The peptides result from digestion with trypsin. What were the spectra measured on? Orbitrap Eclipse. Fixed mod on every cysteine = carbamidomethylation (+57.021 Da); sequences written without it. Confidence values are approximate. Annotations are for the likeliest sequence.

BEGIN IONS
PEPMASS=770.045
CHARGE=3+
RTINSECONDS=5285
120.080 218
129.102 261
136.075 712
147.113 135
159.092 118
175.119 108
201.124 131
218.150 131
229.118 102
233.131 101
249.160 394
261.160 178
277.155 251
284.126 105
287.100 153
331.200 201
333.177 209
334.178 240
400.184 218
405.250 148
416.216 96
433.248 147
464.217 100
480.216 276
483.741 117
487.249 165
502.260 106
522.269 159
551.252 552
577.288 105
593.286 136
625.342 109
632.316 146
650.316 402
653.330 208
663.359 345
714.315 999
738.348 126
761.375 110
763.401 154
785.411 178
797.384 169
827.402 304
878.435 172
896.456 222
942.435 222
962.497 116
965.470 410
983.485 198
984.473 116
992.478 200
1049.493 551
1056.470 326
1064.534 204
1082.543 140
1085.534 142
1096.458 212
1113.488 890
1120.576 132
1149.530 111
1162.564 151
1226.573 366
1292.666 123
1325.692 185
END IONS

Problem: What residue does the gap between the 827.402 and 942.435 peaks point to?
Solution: Peak-to-peak difference 115.033; matches aspartate (D), residue mass 115.027.

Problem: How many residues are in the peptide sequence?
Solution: The peptide has 22 residues.

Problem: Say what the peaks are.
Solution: y1 (147.113), y2 (218.150), y3 (333.177), y4 (480.216), y5 (551.252), y6 (714.315), y7 (827.402), y8 (942.435), y9 (1056.470), y10 (1113.488), y11 (1226.573), b2 (277.155), b3 (334.178), b4 (433.248), b6 (653.330), b8 (797.384), b9 (896.456), b10 (983.485), b11 (1082.543), y1-H2O (129.102), y2-NH3 (201.124), y4-CH4SO (416.216), y5-CH4SO (487.249), y6-CH4SO (650.316), y7-CH4SO (763.401), y9-CH4SO (992.478), y10-CH4SO (1049.493), y10-NH3 (1096.458), b9-H2O (878.435), b10-H2O (965.470), b11-H2O (1064.534), a2 (249.160), a4 (405.250), internal DI (229.118), internal GND (287.100), internal LGND (400.184), immonium Y (136.075)

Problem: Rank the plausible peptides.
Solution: IYGVGYSGVSVLGNDIYAM[Oxidation]DAK
Confidence in the match: very strong